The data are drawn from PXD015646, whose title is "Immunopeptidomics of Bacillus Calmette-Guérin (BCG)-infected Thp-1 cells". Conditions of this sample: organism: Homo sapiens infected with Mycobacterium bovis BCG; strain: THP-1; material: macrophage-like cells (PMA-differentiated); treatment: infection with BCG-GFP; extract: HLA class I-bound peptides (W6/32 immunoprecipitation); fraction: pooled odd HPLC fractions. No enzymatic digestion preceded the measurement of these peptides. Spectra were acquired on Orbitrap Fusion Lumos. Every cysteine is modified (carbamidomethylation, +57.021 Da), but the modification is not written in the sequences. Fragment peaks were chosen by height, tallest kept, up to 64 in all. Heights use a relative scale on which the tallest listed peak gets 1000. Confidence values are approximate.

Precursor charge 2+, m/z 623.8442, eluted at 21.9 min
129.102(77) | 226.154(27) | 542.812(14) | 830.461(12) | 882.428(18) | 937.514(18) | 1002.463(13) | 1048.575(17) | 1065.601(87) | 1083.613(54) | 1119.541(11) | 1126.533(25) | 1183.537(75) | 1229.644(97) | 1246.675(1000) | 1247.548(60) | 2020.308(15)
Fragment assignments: y6 830.461 | b7 937.514 | b8-NH3 1048.575 | b8 1065.601 | y8 1083.613 | parent 1246.675
Candidate: YPRQHVRKY
Match confidence: strong
Precursor mass error: +0.6 ppm | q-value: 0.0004 | From protein: Hyccin (HYCC1, Q9BYI3) | Measured neutral mass: 1245.674 Da | Residues whose order the peaks leave open: P2-R3, Q4-R7